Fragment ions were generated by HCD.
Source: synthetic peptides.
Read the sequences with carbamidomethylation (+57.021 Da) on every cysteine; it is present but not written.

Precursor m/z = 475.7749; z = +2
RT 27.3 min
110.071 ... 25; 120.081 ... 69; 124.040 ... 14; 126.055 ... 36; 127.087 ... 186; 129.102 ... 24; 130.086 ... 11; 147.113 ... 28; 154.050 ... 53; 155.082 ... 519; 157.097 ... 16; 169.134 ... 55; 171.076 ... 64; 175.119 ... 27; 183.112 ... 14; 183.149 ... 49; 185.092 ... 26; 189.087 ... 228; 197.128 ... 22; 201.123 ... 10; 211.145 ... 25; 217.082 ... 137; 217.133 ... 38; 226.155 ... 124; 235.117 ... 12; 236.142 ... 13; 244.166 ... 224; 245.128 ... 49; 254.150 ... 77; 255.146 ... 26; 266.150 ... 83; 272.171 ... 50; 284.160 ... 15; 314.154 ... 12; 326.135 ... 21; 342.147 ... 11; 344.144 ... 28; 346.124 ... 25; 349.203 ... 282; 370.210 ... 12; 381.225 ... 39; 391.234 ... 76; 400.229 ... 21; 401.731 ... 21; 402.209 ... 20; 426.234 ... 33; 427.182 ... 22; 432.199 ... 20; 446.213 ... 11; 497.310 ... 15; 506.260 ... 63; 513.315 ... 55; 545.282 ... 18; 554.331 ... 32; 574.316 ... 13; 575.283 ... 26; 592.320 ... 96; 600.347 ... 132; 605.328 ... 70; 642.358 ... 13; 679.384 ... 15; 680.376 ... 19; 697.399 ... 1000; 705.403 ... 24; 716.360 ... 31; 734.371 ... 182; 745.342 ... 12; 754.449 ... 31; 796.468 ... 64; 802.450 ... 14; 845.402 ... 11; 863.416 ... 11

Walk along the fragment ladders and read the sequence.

Converting the precursor at m/z 475.7749 (2+) to neutral mass gives 949.535 Da.

Series: y; read from: C-terminus; start: water plus a proton (19.018):
y1 175.119: +156.101 = R
y2 272.171: +97.052 = P
y3 400.229: +128.058 = Q
y4 513.315: +113.086 = L/I
y5 600.347: +87.032 = S
y6 697.399: +97.052 = P
y7 796.468: +99.069 = V
Intact peptide (MH+) less the final y ion: 154.07 = a gap that fits G + P (order open)

b ions, from the N-terminus, starting at a proton (1.007):
b2 155.082: +154.075 = a gap that fits G + P (order open)
b3 254.150: +99.068 = V
b? 679.384: +425.234 = residues left unassigned
Remaining mass between the last b ion and MH+ - H2O: 253.15 = a gap that fits P + R (order open)

Sequence with mass gaps: <gap 154.075>VPSLQPR. Read L as L or I.

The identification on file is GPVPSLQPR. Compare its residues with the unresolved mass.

154.075 = GP (calculated 154.074)
The peptide's calculated mass is 949.535 Da.

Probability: 99%
Ion assignments: a2 = 127.087, b2 = 155.082, internal PS-CO = 157.097, internal PV-CO = 169.134, y1 = 175.119, internal SL-H2O = 183.112, internal PS = 185.092, internal PV = 197.128, internal SL = 201.123, a3 = 226.155, b3-H2O = 236.142, b3 = 254.150, y2-NH3 = 255.146, internal VPS-H2O = 266.150, y2 = 272.171, internal VPS = 284.160, y6^2 = 349.203, y3 = 400.229, internal PSLQ = 426.234, y4 = 513.315, y5 = 600.347, b7 = 679.384, y6-NH3 = 680.376, y6 = 697.399, y7 = 796.468